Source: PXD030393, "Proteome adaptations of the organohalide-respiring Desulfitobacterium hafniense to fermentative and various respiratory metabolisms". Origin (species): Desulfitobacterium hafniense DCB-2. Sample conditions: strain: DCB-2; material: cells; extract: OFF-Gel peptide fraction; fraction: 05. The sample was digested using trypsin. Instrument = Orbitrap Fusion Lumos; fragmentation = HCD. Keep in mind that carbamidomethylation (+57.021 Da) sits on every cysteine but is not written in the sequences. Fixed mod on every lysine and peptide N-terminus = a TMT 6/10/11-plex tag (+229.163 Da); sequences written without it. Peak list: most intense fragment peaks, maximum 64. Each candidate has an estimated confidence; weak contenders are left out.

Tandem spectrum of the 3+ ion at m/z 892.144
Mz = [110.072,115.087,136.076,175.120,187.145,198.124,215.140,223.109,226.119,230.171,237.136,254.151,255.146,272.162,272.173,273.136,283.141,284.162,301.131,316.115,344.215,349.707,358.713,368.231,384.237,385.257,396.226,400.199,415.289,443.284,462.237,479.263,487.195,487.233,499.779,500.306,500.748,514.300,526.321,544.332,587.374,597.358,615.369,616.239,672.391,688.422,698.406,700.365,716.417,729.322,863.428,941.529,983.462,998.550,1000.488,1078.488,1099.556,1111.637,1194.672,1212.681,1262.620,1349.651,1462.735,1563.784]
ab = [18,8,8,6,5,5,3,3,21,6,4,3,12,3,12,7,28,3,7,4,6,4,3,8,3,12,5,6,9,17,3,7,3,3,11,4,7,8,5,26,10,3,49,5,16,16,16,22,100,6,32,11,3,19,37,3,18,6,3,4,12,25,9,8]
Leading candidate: GGVTATPQGLTLSYVHYGEELPR
Reliability: 99%
Also possible: none in contention
Modified residues: only the fixed ones
Elemental formula: C117[13C]4H189N30[15N]O37
Intensity explained: 90%
Backbone bonds with an ion: 19 of 22
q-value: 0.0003
Protein: tRNA pseudouridine synthase A (truA, B8FTY6)
Residues: 233-255
Organism: Desulfitobacterium hafniense
Residues whose order the peaks leave open: G1-G2, P7-Q8, G18-E19
Fragment ions: 110.072 is Imm-H | 136.076 is Imm-Y | 175.120 is y1 | 187.145 is int(LT-CO) | 198.124 is int(PQ-CO) | 215.140 is int(LT) | 226.119 is int(PQ) | 230.171 is cleaved tag | 237.136 is int(VH) | 254.151 is int(VTA-H2O) | 255.146 is y2-NH3 | 272.162 is int(VTA) | 272.173 is y2 | 273.136 is int(HY-CO) | 283.141 is int(PQG) | 301.131 is int(HY) | 316.115 is int(GEE) | 344.215 is b2 | 368.231 is y3-NH3 | 385.257 is y3 | 396.226 is int(PQGL) | 400.199 is int(YVH) | 415.289 is a3 | 443.284 is b3 | 487.195 is int(HYGE) | 487.233 is int(SYVH) | 500.748 is y8^2+ | 514.300 is y4 | 526.321 is b4-H2O | 544.332 is b4 | 587.374 is a5 | 597.358 is b5-H2O | 615.369 is b5 | 688.422 is a6 | 698.406 is b6-H2O | 700.365 is y6 | 716.417 is b6 | 863.428 is y7 | 941.529 is b8 | 983.462 is y8-NH3 | 998.550 is b9 | 1000.488 is y8 | 1099.556 is y9 | 1111.637 is b10 | 1194.672 is b11-H2O | 1212.681 is b11 | 1262.620 is y10 | 1349.651 is y11 | 1462.735 is y12 | 1563.784 is y13